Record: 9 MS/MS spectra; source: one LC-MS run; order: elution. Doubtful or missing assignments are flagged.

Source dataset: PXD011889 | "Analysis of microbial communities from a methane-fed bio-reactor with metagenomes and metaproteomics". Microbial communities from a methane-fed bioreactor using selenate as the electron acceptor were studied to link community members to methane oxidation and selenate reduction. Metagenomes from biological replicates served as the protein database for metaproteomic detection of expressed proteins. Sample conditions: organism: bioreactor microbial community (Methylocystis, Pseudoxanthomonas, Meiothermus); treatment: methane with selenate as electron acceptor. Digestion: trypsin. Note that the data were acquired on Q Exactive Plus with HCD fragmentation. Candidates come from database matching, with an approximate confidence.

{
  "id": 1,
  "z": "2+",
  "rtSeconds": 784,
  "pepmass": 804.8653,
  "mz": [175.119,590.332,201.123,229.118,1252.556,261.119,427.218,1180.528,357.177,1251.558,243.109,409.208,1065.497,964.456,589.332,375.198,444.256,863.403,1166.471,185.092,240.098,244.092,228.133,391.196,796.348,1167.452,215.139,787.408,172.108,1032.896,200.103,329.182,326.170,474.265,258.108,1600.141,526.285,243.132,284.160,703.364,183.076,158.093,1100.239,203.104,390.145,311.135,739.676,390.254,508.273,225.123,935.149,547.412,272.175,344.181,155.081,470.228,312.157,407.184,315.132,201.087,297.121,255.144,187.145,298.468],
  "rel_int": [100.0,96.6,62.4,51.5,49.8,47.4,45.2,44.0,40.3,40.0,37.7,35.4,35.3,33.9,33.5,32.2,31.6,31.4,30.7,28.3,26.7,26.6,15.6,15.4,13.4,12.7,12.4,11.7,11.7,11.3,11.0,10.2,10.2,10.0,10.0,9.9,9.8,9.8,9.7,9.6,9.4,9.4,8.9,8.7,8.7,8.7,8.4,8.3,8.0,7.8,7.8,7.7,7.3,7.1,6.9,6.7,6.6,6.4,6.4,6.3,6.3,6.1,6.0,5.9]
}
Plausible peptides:
1. VEQADTTC[Carbamidomethyl]QTVAER picked at isotope +1 | 90%
Monoisotopic mass: 1606.7257 Da; Residues whose order the peaks leave open: V1-E2, Q9-T10, A12-E13
Peak labels: 175.119 y1, 375.198 y3, 474.265 y4, 703.364 y6, 863.403 y7, 964.456 y8, 1065.497 y9, 1180.528 y10, 1251.558 y11, 229.118 b2, 357.177 b3, 158.093 y1-NH3, 201.123 a2, 329.182 a3, 315.132 int(QAD), 390.145 int(TC[Carbamidomethyl]Q), 1252.556 y11 isotope

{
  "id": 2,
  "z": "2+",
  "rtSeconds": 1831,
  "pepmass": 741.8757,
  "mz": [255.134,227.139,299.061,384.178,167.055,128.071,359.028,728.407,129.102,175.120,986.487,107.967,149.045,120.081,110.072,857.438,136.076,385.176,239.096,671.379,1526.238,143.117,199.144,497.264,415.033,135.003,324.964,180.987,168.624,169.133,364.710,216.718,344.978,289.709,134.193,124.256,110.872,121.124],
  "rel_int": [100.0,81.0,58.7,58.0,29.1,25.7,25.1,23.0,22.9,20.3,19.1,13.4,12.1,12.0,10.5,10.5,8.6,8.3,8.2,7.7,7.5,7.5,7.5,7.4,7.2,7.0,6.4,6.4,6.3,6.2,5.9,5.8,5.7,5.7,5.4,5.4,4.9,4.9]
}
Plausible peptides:
1. [Delta:H(2)C(2)]-VEELEEGPSAQLR | 85%
2. none of these | 15%
Monoisotopic mass: 1481.7362 Da; Mass error: +0.4 ppm; Residues whose order the peaks leave open: V1-E2, P8-L12
Peak labels: 175.120 y1, 671.379 y6, 728.407 y7, 364.710 y7 2+, 857.438 y8, 986.487 y9, 255.134 b2, 384.178 b3, 497.264 b4, 227.139 a2

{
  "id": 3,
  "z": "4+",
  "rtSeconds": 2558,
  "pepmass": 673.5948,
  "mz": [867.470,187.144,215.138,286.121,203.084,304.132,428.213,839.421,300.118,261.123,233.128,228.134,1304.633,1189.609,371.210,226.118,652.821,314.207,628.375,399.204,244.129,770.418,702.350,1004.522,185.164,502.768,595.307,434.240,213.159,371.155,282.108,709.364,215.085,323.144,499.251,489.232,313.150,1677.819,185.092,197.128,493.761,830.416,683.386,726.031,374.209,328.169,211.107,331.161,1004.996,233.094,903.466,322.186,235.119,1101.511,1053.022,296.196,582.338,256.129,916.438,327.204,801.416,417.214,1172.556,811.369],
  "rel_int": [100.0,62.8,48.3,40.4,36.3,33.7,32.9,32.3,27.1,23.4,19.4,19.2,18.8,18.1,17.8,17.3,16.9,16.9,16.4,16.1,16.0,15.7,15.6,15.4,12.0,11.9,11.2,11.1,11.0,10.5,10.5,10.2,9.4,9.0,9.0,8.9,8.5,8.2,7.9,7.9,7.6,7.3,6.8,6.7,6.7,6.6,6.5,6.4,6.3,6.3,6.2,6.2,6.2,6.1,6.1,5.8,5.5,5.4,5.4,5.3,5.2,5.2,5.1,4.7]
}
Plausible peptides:
1. RREEFLELAAGGEHDLPPWLAQR picked at isotope +1 | 25%
2. none of these | 75%
Peak labels: 374.209 y3, 770.418 y6, 867.470 y7, 434.240 y7 2+, 839.421 b22 3+

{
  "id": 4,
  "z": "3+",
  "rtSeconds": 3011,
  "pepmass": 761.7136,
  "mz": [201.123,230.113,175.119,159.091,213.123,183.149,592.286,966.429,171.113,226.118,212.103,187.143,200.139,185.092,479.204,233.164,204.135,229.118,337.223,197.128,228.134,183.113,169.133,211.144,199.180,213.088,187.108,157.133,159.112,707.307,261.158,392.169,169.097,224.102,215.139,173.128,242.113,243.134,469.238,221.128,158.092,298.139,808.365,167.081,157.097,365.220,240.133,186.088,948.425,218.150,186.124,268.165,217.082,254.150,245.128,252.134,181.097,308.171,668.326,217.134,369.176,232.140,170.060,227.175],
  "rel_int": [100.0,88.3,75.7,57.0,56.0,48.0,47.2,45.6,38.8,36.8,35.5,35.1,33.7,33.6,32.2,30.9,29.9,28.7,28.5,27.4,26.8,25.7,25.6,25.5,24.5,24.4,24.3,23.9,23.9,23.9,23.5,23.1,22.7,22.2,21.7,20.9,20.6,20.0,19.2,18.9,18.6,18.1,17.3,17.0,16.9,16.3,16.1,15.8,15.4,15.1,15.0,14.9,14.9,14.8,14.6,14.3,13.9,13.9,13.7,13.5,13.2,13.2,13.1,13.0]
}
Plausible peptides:
1. LGSEANVLGTNFLGTTDLSC[Carbamidomethyl]GR picked at isotope +1 | 85%
2. none of these | 15%
Monoisotopic mass: 2281.1009 Da; Residues whose order the peaks leave open: L1-G2, S3-L13, G14-T15
Peak labels: 175.119 y1, 232.140 y2, 392.169 y3, 479.204 y4, 592.286 y5, 707.307 y6, 808.365 y7, 966.429 y9, 171.113 b2, 158.092 y1-NH3, 948.425 y9-H2O, 240.133 b3-H2O, 369.176 b4-H2O

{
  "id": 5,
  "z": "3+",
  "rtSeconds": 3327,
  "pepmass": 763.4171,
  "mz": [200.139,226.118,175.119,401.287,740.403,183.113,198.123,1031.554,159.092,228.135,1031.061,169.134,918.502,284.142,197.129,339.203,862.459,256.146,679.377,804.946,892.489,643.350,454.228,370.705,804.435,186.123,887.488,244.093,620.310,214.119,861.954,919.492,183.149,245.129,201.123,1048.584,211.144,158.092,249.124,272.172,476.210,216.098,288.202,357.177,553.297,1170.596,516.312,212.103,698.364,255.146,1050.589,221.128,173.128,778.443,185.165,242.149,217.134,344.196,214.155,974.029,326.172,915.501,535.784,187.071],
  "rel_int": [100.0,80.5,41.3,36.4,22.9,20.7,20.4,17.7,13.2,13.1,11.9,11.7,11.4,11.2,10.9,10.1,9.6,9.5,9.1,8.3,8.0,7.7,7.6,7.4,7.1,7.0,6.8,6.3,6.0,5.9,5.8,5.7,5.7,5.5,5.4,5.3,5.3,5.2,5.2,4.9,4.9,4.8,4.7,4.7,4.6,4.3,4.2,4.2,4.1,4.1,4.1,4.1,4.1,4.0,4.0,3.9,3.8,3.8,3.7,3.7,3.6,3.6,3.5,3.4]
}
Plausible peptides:
1. NIPQIDVLPVEGVNVYDIIR with a sodium ion in place of a proton (+21.982 Da); the site is not settled | 90%
Peak labels: 175.119 y1, 288.202 y2, 401.287 y3, 516.312 y4, 679.377 y5, 778.443 y6, 892.489 y7, 1048.584 y9, 861.954 y15 2+, 918.502 y16 2+, 1031.061 y18 2+, 228.135 b2, 915.501 b8, 158.092 y1-NH3, 1031.554 y9-NH3, 974.029 y17-NH3 2+, 200.139 a2, 169.134 int(PV-CO), 183.149 int(IP-CO), 186.123 int(VN-CO), 187.071 int(EG), 197.129 int(PV), 198.123 int(PQ-CO), 211.144 int(IP), 214.119 int(VN), 214.155 int(QI-CO), 226.118 int(PQ), 242.149 int(QI), 326.172 int(PVE), 339.203 int(IPQ), 476.210 int(PQID[Cation:Na]), 862.459 y15 2+ isotope

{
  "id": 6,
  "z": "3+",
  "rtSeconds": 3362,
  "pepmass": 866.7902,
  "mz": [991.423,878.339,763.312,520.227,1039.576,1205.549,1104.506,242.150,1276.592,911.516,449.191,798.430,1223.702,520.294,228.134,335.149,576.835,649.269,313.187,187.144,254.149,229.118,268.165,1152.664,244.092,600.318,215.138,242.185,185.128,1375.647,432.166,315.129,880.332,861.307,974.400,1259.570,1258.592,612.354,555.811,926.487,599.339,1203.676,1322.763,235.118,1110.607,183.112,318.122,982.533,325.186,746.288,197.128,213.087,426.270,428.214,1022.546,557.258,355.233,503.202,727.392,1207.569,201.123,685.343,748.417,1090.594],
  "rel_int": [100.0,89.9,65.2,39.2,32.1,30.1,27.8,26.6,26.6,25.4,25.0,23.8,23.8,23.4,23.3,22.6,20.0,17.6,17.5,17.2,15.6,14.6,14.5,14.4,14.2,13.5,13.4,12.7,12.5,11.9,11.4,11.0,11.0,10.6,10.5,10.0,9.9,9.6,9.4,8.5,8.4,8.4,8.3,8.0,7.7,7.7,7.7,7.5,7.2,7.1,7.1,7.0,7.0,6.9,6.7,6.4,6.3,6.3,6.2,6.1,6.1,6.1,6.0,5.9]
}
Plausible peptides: no reliable match

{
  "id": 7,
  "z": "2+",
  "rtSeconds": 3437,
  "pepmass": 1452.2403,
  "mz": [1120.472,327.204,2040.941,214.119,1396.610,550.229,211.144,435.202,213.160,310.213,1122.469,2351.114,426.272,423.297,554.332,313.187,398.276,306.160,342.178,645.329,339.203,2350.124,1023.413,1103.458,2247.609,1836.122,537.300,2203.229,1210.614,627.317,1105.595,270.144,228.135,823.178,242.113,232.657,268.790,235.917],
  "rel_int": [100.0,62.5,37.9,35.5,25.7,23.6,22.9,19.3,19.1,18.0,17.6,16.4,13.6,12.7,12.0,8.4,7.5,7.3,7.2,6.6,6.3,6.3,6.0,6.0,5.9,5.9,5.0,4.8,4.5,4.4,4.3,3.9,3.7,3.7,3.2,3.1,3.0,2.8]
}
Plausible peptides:
1. LVNVQPLVPVAFVDYIPPN[Deamidated]FDEEMR picked at isotope +1 | 65%
2. LVNVQPLVPVAFVDYIPPNFDEEMR picked at isotope +2 | 5%
3. none of these | 30%
Peak labels for the leading candidate: 306.160 y2, 435.202 y3, 213.160 b2, 327.204 b3, 426.272 b4, 554.332 b5, 537.300 b5-NH3, 398.276 a4, 310.213 int(PLV), 313.187 int(VNV), 339.203 int(QPL), 342.178 int(NVQ)

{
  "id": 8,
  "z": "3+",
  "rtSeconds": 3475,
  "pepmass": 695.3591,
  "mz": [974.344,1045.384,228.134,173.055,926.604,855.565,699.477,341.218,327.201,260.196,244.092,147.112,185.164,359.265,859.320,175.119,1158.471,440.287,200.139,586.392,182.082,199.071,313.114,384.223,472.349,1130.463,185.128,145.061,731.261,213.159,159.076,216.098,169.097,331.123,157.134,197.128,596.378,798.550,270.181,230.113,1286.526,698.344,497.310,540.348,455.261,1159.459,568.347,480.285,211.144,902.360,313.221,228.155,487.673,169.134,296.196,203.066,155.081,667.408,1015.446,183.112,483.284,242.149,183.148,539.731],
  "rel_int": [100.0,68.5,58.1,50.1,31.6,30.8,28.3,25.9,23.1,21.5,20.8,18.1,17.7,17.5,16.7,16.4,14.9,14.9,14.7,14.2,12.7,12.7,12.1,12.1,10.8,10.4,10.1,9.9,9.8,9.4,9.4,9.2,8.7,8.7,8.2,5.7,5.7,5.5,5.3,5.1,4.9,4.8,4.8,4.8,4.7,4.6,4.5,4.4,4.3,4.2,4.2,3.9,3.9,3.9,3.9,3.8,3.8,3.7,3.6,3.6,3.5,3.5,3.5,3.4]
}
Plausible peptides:
1. DGASAQYGSDAIAGVINIVLK with a sodium ion in place of a proton (+21.982 Da) (unlocalised) | 90%
Peak labels: 147.112 y1, 260.196 y2, 359.265 y3, 472.349 y4, 586.392 y5, 699.477 y6, 798.550 y7, 855.565 y8, 926.604 y9, 173.055 b2, 244.092 b3, 331.123 b4, 974.344 b10, 1045.384 b11, 1158.471 b12, 1286.526 b14, 313.114 b4-H2O, 145.061 a2, 216.098 a3, 157.134 int(AI-CO), 159.076 int(AS), 185.128 int(AI), 185.164 int(VI-CO), 200.139 int(IN-CO), 213.159 int(VI), 228.134 int(IN), 230.113 int(ASA), 242.149 int(IAG), 270.181 int(GVI), 327.201 int(VIN), 341.218 int(INI), 384.223 int(GVIN), 440.287 int(VINI)

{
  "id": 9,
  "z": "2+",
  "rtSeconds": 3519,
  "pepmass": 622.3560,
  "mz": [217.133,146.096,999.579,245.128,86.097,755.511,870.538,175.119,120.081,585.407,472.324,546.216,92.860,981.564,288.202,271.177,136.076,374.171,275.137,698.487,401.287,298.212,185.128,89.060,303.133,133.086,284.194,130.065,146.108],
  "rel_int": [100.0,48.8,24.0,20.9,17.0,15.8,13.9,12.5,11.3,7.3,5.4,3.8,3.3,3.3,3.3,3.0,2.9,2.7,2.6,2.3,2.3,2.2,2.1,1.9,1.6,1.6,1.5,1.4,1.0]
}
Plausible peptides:
1. [Delta:H(2)C(2)]-AFEDGLLALLR | 80%
2. none of these | 20%
Peak labels: 175.119 y1, 288.202 y2, 401.287 y3, 472.324 y4, 585.407 y5, 698.487 y6, 755.511 y7, 870.538 y8, 999.579 y9, 245.128 b2, 374.171 b3, 546.216 b5, 271.177 y2-NH3, 981.564 y9-H2O, 217.133 a2, 185.128 int(LA), 284.194 int(GLL), 298.212 int(LLA), 86.097 Imm-L/I, 120.081 Imm-F